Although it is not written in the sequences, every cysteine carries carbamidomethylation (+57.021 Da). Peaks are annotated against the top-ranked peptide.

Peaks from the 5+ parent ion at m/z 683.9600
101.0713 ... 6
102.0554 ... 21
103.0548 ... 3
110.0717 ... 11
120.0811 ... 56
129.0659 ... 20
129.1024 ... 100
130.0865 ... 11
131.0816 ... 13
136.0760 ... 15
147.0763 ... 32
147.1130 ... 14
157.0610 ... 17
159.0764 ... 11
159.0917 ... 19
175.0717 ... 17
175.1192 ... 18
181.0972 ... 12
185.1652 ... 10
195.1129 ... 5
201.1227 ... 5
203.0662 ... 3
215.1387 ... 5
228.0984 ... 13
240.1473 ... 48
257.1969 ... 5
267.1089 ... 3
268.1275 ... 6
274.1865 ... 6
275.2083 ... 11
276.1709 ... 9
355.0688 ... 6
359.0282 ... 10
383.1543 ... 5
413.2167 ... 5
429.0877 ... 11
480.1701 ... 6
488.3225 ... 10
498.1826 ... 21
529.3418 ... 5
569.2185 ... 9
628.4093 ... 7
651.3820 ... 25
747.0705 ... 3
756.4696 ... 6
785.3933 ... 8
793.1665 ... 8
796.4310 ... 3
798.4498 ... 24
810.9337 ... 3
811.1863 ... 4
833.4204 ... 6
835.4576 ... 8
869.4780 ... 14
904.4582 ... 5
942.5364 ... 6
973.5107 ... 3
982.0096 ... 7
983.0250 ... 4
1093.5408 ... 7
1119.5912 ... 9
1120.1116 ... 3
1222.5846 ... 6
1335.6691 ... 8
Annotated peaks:
- y1, 147.1130
- y2, 275.2083
- y7, 835.4576
- y9, 1093.5408
- y10, 1222.5846
- y11, 1335.6691
- y13(2+), 796.4310
- y16(2+), 982.0096
- y18(2+), 1119.5912
- b2, 175.0717
- y1-H2O, 129.1024
- y1-NH3, 130.0865
- y2-H2O, 257.1969
- y16-NH3(2+), 973.5107
- b2-H2O, 157.0610
- b3-H2O, 228.0984
- a2, 147.0763
- internal-LVFK, 488.3225
- Q immonium, 101.0713
- E immonium, 102.0554
- F immonium, 120.0811
Candidate: SSASDGFKAN[+0.9840]LVFKEIEKKLEEEGEQFVKK, tentative, 55%; alternatively SSASDGFKANLVFKEIEKKLEEEGEQFVKK via the M+1 peak, doubtful, 35%
Deamidation and a 13C precursor both add about 1 Da.
Protein match: Sterol carrier protein 2 (SCP2, P22307)
Location: 425-454
Observed mass: 3414.764 Da

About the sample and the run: Sample origin: Homo sapiens. Recorded for this sample: material: peripheral blood mononuclear cells; treatment: inflammatory stimulation; extract: cytoplasmic protein fraction; method: Q Exactive, shotgun LC-MS/MS. The method of fragmentation was HCD.